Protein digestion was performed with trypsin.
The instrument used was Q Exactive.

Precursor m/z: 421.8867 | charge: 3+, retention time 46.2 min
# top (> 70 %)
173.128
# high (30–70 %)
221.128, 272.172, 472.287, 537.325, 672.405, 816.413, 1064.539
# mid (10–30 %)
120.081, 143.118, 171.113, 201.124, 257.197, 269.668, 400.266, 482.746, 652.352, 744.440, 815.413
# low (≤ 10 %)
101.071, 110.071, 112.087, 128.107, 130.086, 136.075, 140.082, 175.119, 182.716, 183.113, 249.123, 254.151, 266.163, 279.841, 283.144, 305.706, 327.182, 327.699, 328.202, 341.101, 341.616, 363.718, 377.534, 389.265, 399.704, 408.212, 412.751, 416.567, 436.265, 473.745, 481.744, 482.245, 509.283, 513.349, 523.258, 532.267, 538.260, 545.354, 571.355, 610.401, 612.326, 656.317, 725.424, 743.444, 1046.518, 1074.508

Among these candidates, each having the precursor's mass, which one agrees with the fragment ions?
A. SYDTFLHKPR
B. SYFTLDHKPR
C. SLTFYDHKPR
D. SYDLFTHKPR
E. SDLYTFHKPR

C, peptide SLTFYDHKPR.

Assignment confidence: 99%
Fragment ions: imm(H) 110.071; imm(R-NH3) 112.087; imm(F) 120.081; imm(Y) 136.075; a2 173.128; y1 175.119; b2-H2O 183.113; b2 201.124; internal TF-CO 221.128; internal TF 249.123; internal HK 266.163; y2 272.172; y3 400.266; y6++ 408.212; y7++ 481.744; y8-H2O++ 523.258; y8++ 532.267; y4 537.325; y5 652.352; y6 815.413
Probably mixed in: VATVSLPR/2 at m/z 421.76, with b2 171.113; y4 472.287; y5 571.355; y6 672.405; y7 743.444